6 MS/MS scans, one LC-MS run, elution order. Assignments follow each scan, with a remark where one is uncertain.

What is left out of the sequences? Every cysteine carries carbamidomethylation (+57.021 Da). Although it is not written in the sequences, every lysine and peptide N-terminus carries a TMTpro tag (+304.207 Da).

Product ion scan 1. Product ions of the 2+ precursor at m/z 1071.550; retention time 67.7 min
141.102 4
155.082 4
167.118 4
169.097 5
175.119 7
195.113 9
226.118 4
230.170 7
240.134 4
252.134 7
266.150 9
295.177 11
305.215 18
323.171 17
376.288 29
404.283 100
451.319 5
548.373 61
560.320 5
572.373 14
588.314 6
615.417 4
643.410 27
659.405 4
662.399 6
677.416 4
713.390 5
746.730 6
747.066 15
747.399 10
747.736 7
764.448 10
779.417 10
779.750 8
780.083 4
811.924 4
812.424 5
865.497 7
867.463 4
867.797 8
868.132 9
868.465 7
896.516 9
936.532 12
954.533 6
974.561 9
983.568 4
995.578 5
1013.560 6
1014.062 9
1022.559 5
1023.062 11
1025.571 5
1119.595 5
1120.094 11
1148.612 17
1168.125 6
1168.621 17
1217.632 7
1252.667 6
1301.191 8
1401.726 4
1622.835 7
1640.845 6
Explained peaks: y(1) 451.319 | y(2) 548.373 | y(3) 677.416 | y(4) 764.448 | y(5) 865.497 | y(6) 936.532 | y(8) 1148.612 | b(1) 404.283 | b(3) 572.373 | b(4) 643.410 | y(3)-H2O 659.405 | y(9)-H3PO4 1217.632 | y(11)-H3PO4 1401.726 | y(14)-H3PO4 1640.845 | b(7)-H3PO4 896.516 | a(1) 376.288 | a(4) 615.417 | parent-H3PO4++ 1022.559 | int(PA-CO) 141.102 | int(PA) 169.097 | int(PAA) 240.134 | cleaved tag 305.215 | parent-H3PO4++ M+1 1023.062
Top hit: VPAAPSS(+79.97)PDATSEPK (0.95); VPAAPS(+79.97)SPDATSEPK (0.05)
Positional isomers that this scan does not fully resolve.
Matched intensity: 55% | Bond coverage: 10 of 14 | Measured neutral mass: 2141.085 Da | Cleavage: one end was not made by the enzyme

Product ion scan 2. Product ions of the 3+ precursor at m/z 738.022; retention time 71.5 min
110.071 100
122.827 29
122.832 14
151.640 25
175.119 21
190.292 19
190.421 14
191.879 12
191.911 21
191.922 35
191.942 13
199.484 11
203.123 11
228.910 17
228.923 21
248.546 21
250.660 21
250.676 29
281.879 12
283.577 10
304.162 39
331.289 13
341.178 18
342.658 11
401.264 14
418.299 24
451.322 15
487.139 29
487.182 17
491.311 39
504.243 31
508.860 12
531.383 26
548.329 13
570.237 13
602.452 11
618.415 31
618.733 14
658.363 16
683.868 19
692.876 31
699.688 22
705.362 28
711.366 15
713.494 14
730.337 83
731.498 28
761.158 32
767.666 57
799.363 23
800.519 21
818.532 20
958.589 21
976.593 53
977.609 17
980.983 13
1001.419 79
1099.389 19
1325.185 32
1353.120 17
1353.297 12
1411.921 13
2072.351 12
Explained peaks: y(1) 175.119 | y(2) 304.162 | y(4) 504.243 | y(6) 730.337 | y(9) 1099.389 | y(10)++ 618.733 | b(1) 418.299 | b(2) 531.383 | b(3) 618.415 | b(4) 731.498 | b(5) 818.532 | b(7) 976.593 | b(10)++ 658.363 | y(7)-H3PO4 799.363 | y(9)-H3PO4 1001.419 | b(4)-H2O 713.494 | b(5)-H2O 800.519 | b(7)-H2O 958.589 | b(8)-H2O++ 548.329 | b(11)-H3PO4++ 692.876 | parent-H3PO4+++ 705.362 | imm H 110.071
Top hit: LISLSASHSDS(+79.97)PEAEER (0.99)
Matched intensity: 48% | Bond coverage: 12 of 16 | Measured neutral mass: 2211.044 Da | Cleavage: one end was not made by the enzyme

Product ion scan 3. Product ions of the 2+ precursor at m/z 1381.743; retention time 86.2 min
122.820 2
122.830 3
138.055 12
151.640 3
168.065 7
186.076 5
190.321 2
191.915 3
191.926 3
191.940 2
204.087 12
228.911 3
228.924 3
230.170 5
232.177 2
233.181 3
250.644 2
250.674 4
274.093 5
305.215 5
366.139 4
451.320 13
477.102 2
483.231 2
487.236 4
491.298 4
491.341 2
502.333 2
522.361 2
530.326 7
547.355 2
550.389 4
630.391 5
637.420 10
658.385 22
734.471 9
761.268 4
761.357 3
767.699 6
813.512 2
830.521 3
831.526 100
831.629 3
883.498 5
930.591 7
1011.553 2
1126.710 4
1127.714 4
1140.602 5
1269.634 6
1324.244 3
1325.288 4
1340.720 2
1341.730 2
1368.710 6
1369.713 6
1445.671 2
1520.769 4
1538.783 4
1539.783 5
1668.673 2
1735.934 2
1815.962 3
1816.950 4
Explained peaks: y(1) 451.320 | y(2) 550.389 | y(3) 637.420 | y(4) 734.471 | y(5) 831.526 | y(6) 930.591 | y(8) 1126.710 | b(2) 530.326 | b(3) 658.385 | b(5) 883.498 | b(6) 1011.553 | b(7) 1140.602 | b(8) 1269.634 | b(9) 1368.710 | y(5)-H2O 813.512 | b(11)-H3PO4 1538.783 | a(2) 502.333 | a(3) 630.391 | a(9) 1340.720 | cleaved tag 305.215 | y(8) M+1 1127.714 | a(9) M+1 1341.730 | b(9) M+1 1369.713 | b(11)-H3PO4 M+1 1539.783
Top hit: PQQPQQEEVTS(+79.97)PVVPPSVK (0.85); PQQPQQEEVT(+79.97)SPVVPPSVK (0.10)
Positional isomers that this scan does not fully resolve.
Matched intensity: 63% | Bond coverage: 14 of 18 | Measured neutral mass: 2761.471 Da

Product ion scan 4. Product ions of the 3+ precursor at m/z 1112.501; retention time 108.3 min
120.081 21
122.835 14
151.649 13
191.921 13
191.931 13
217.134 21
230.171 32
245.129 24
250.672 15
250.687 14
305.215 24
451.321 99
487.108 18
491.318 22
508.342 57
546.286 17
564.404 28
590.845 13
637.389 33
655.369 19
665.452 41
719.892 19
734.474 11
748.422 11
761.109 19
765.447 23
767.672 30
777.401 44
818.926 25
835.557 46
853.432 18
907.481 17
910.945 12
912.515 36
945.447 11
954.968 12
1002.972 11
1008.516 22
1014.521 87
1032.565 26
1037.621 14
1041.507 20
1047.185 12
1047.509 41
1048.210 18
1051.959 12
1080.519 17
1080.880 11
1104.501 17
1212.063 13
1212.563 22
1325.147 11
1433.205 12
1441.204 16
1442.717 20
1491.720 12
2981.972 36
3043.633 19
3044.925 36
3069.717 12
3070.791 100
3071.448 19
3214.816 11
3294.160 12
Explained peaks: y(1) 451.321 | y(2) 564.404 | y(3) 665.452 | y(5) 835.557 | y(7) 1037.621 | b(6)++ 590.845 | b(7)++ 655.369 | b(8)++ 719.892 | b(9)++ 777.401 | b(10)-H3PO4++ 818.926 | cleaved tag 305.215
Top hit: AKGGEEEEDT(+79.97)S(+79.97)DS(+79.97)DSDGLTLK (0.85); AKGGEEEEDT(+79.97)SDS(+79.97)DS(+79.97)DGLTLK (0.05)
Positional isomers that this scan does not fully resolve.
Matched intensity: 24% | Bond coverage: 9 of 20 | Measured neutral mass: 3334.481 Da

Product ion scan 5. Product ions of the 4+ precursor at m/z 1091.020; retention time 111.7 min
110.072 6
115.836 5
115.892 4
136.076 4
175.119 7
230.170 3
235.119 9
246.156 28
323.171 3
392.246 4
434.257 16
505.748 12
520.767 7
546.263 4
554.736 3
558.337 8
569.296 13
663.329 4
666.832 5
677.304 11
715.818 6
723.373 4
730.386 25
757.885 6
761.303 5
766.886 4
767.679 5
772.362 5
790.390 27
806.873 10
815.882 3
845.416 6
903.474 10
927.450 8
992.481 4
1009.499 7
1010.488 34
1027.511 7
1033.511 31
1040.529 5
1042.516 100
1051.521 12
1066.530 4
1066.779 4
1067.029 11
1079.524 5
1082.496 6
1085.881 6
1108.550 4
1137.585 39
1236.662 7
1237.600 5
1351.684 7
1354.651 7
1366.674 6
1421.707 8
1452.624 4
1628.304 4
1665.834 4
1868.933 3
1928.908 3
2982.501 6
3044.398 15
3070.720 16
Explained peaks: y(1) 175.119 | y(2) 246.156 | y(5) 546.263 | y(6) 677.304 | y(7) 790.390 | y(8) 903.474 | y(9) 1040.529 | y(9)++ 520.767 | y(10) 1137.585 | y(10)++ 569.296 | y(11) 1236.662 | y(12) 1351.684 | y(16) 1665.834 | y(20)++ 1066.530 | b(1) 434.257 | b(7)++ 554.736 | b(10)++ 715.818 | b(11)++ 772.362 | b(12)++ 815.882 | b(7)-H3PO4 1010.488 | b(7)-H3PO4++ 505.748 | b(10)-H3PO4++ 666.832 | b(11)-H3PO4++ 723.373 | b(12)-H3PO4++ 766.886 | b(12)-H2O++ 806.873 | int(PH) 235.119 | int(PPQ) 323.171 | imm H 110.072 | imm Y 136.076
Top hit: EPS(+79.97)GN(+0.98)HTPPQLSPSLSQSTYTTGGSLDVPHIIMQGDAR (0.90)
Matched intensity: 45% | Bond coverage: 17 of 37 | Measured neutral mass: 4360.051 Da

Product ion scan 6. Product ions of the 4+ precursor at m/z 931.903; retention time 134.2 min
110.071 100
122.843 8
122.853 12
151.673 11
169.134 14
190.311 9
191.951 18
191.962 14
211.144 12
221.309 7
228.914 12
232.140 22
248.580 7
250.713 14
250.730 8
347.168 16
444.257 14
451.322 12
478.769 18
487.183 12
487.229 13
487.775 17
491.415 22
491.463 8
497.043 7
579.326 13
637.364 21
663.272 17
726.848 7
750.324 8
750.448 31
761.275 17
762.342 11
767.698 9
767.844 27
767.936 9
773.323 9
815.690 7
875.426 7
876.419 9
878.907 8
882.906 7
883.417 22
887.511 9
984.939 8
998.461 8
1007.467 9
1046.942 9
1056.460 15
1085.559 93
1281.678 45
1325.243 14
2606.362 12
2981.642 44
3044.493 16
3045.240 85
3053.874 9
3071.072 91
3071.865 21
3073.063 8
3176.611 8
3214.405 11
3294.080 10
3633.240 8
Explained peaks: y(2) 232.140 | y(3) 347.168 | y(6) 663.272 | y(7) 762.342 | y(8) 875.426 | y(10) 1085.559 | y(12) 1281.678 | b(3) 637.364 | b(4) 750.448 | b(5) 887.511 | b(5)++ 444.257 | b(6)-H3PO4++ 478.769 | b(10)-H3PO4++ 726.848 | int(PI) 211.144 | imm H 110.071
Top hit: AFNLHS(+79.97)LSS(+79.97)ES(+79.97)EDDTEHPVPIIVSNDDGR (0.20); AFNLHS(+79.97)LS(+79.97)SES(+79.97)EDDTEHPVPIIVSNDDGR (0.20); AFNLHS(+79.97)LSS(+79.97)ESEDDT(+79.97)EHPVPIIVSNDDGR (0.15); AFNLHS(+79.97)LS(+79.97)SESEDDT(+79.97)EHPVPIIVSNDDGR (0.15); other (0.30)
Positional isomers that this scan does not fully resolve.
Measured neutral mass: 3723.583 Da

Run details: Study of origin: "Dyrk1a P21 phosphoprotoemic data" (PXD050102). The sample originates from Mus musculus. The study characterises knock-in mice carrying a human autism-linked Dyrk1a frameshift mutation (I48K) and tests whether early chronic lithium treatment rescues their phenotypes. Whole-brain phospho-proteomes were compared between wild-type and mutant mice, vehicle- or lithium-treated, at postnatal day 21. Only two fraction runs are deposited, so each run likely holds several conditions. Whole brains snap-frozen, trypsin-digested, fractionated by solid-phase extraction; phosphopeptides enriched by site-specific antibody immunoaffinity (protein A beads); LC-MS/MS on Orbitrap Fusion. The sample: material: whole brain; time: postnatal day 21; extract: phosphopeptide immunoaffinity enrichment. Enzyme used for proteolysis: trypsin. Instrument and fragmentation method: Orbitrap Fusion, HCD.